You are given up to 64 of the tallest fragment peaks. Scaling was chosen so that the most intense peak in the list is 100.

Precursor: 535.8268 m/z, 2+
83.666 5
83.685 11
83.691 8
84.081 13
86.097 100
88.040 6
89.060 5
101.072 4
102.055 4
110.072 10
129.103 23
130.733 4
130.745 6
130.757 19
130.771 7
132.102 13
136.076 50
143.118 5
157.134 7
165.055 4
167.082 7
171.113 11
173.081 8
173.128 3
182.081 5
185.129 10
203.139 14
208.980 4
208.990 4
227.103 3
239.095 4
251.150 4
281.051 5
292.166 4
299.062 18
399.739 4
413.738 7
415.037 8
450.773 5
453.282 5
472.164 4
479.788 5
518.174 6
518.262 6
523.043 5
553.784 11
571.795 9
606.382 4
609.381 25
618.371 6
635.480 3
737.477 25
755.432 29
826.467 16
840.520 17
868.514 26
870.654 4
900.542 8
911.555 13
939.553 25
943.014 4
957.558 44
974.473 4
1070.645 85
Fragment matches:
y1 132.102
y2 203.139
y4 453.282
y5 609.381
y6 737.477
y7 900.542
y7++ 450.773
y8 957.558
b2 171.113
b5 618.371
b6 755.432
b7 868.514
b8 939.553
y2-H2O 185.129
a2 143.118
a7 840.520
a8 911.555
precursor 1070.645
int. HL 251.150
int. YK 292.166
immonium K-NH3 84.081
immonium L/I 86.097
immonium H 110.072
immonium Y 136.076
Putative IDs:
1. LGYKRHLAL, 99%
Elemental formula: C50H83N15O11; Precursor mass error: -0.6 ppm; Protein match: Zinc finger protein PLAGL1 (PLAGL1, Q9UM63); Location: 104-112; Taxon: Homo sapiens

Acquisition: Species: Homo sapiens. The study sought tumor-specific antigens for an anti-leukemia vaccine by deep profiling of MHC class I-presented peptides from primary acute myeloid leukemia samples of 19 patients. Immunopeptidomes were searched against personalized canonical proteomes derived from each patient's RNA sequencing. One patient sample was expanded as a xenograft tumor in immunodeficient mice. The sample: material: leukemic blasts; clinical group: acute myeloid leukemia; extract: MHC class I peptides. The analysis was done without digesting the sample with a protease. Run on Q Exactive HF.